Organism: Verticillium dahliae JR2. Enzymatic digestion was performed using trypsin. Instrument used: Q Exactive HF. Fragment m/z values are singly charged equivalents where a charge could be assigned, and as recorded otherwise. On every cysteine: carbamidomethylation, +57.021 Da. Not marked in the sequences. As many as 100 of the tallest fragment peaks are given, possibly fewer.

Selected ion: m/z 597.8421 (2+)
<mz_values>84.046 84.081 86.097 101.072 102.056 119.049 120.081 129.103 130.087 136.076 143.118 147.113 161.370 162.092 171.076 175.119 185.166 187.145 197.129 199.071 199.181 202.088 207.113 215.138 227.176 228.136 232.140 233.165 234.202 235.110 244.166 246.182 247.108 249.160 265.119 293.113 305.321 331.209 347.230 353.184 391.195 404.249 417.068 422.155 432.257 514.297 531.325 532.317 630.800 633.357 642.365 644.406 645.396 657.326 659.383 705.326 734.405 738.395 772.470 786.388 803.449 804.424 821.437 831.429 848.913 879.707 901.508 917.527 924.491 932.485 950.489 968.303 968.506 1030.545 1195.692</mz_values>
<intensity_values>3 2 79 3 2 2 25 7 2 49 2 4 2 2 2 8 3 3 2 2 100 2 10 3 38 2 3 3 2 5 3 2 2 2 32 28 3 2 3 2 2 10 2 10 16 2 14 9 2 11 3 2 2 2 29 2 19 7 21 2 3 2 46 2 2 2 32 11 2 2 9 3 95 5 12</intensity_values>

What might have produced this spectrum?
{"LIFSTTQGTVK": 0.99}

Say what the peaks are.
84.046: imm. Q-NH3 | 84.081: imm. K-NH3 | 86.097: imm. L/I | 101.072: imm. Q | 120.081: imm. F | 129.103: y1-H2O | 130.087: y1-NH3 | 147.113: y1 | 199.181: a2 | 207.113: int FS-CO | 227.176: b2 | 235.110: int FS | 246.182: y2 | 347.230: y3 | 404.249: y4 | 514.297: y5-H2O | 633.357: y6 | 734.405: y7 | 821.437: y8 | 831.429: b8-NH3 | 950.489: y9-H2O | 968.506: y9